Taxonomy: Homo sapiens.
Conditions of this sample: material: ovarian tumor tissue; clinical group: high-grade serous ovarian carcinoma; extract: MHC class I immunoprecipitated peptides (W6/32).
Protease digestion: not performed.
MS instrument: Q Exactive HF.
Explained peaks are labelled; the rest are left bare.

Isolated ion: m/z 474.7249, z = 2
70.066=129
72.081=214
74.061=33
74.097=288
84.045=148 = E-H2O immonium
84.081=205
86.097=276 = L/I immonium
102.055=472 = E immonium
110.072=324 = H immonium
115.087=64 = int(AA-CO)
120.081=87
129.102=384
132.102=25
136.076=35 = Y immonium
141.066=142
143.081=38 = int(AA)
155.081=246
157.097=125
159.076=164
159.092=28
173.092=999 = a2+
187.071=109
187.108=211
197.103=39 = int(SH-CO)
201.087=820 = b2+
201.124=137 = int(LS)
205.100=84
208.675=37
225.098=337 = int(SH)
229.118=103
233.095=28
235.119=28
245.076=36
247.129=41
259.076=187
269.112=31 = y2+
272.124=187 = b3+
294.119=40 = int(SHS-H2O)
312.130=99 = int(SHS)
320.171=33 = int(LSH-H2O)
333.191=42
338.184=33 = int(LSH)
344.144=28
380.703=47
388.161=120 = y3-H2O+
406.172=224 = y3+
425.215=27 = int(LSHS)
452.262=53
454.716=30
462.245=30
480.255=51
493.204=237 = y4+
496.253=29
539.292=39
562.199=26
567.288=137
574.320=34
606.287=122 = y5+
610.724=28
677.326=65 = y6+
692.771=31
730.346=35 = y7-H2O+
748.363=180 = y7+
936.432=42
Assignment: AEAALSHSY
P(correct): 99%
Could also be: -
Mods: none
Elemental formula: C41H61N11O15
Theoretical neutral mass: 947.4349 Da
Matched intensity: 59%
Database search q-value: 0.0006
Protein: Cyclin-dependent kinase 18 (CDK18, Q07002)
Residues: 416-424
Observed mass: 947.435 Da
Order not shown by the fragments: A1-E2, S8-Y9